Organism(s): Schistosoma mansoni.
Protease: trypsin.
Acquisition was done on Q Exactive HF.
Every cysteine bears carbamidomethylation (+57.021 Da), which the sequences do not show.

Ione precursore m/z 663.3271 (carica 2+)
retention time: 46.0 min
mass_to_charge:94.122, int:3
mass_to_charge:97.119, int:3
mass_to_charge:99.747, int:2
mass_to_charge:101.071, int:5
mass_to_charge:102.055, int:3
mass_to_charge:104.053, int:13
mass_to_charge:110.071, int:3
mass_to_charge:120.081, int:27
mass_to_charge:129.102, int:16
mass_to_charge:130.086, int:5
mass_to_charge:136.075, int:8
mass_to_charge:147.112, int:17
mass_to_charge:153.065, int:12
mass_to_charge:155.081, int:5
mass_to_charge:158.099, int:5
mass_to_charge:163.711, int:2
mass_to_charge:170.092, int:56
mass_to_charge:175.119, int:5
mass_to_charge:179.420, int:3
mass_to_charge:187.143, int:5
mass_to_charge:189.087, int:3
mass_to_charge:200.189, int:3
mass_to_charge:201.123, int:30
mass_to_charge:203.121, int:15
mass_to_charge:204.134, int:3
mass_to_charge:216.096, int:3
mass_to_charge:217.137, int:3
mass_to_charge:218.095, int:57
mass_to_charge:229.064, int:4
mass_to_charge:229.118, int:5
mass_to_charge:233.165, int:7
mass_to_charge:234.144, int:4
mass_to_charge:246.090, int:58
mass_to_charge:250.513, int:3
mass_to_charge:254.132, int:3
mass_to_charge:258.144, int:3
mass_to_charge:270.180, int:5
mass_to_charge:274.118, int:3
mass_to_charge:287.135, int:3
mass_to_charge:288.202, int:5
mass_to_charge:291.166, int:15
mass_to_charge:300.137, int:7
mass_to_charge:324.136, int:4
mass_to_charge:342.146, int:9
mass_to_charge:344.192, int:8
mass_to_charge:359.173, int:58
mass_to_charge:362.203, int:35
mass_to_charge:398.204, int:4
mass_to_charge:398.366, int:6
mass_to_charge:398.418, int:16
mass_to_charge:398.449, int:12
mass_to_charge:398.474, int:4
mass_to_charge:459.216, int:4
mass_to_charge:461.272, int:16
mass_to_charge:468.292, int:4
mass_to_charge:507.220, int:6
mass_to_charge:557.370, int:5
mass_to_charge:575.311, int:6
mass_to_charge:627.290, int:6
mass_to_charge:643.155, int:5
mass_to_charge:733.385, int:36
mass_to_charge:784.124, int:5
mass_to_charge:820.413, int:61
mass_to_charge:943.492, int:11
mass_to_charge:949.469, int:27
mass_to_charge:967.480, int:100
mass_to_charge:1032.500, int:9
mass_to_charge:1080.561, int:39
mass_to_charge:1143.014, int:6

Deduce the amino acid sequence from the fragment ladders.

The precursor has m/z 663.3271 and charge 2+, which gives a neutral mass of 1324.640 Da.

y ladder as read from the C-terminus, with water plus a proton (19.018) as the base:
y1 147.112: +128.094 = K
y2 204.134: +57.022 = G
y3 291.166: +87.032 = S
y4 362.203: +71.037 = A
y5 461.272: +99.069 = V
y6 575.311: +114.039 = N
y8 733.385: +158.074 = a gap that fits A + S, or G + T (order open)
y9 820.413: +87.028 = S
y10 967.480: +147.067 = F
y11 1080.561: +113.081 = L/I
From the final y ion to the full peptide (MH+): 245.09 = a gap that fits M + N (order open)

b ladder, starting at 1.007 for a proton, read from the N-terminus:
b2 246.090: +245.083 = a gap that fits M + N (order open)
b3 359.173: +113.083 = L/I

Together the steps give <gap 245.083>LFS<gap 158.074>NVASGK, with each open stretch written as its mass. L = Leu or Ile.

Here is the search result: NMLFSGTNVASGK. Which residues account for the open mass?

245.083 = NM (calculated 245.083)
158.074 = GT (calculated 158.069)
Its calculated mass is 1324.645 Da, and the precursor gives 1324.640.

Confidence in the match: 99%
Assigned peaks: y10 (967.480), y9 (820.413), b2 (246.090), b3 (359.173), a2 (218.095), y11 (1080.561), y8 (733.385), y4 (362.203), F immonium (120.081), y10-18 (949.469), y1 (147.112), y5 (461.272), y1-18 (129.102), y3 (291.166), M immonium (104.053), b3-17 (342.146), y4-18 (344.192), y6 (575.311), y1-17 (130.086), b2-17 (229.064), int. VAS (258.144), int. TN (216.096), y2 (204.134)